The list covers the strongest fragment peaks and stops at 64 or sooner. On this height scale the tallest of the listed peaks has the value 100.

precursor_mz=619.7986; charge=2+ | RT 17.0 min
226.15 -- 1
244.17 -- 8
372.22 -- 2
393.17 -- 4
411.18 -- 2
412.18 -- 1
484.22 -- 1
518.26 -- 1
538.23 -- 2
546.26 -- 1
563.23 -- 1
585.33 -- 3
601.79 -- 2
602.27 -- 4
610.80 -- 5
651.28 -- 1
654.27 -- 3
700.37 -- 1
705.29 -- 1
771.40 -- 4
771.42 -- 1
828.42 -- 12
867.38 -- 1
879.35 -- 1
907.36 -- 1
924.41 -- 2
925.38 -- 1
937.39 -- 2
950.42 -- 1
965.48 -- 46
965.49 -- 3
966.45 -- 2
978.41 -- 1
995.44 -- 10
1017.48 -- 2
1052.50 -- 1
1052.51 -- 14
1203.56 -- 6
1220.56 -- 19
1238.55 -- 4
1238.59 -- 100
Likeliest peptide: WSHGADNVGAPK (confidence 99%)
Modified residues: none | Matched intensity: 80% | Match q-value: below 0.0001 | Source protein: Di-/tripeptide transporter (CCNA_03524, A0A0H3CBT4) | Organism: Caulobacter vibrioides | Precursor neutral mass: 1237.583 Da
Fragment matches: 226.15 y2-H2O; 244.17 y2; 372.22 y4; 393.17 b3-H2O; 411.18 b3; 518.26 y11-NH3 2+; 538.23 b11-NH3 2+; 585.33 y6; 610.80 precursor-H2O 2+; 654.27 b6; 700.37 y7; 771.40 y8; 828.42 y9; 867.38 b8; 907.36 b9-NH3; 924.41 b9; 965.48 y10; 978.41 b10-NH3; 995.44 b10; 1052.51 y11; 1238.59 precursor

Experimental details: The sample was taken from Caulobacter vibrioides NA1000. Sample conditions: strain: NA1000; material: whole cells. Proteolytic enzyme: trypsin. The experiment used timsTOF Pro as its mass spectrometer.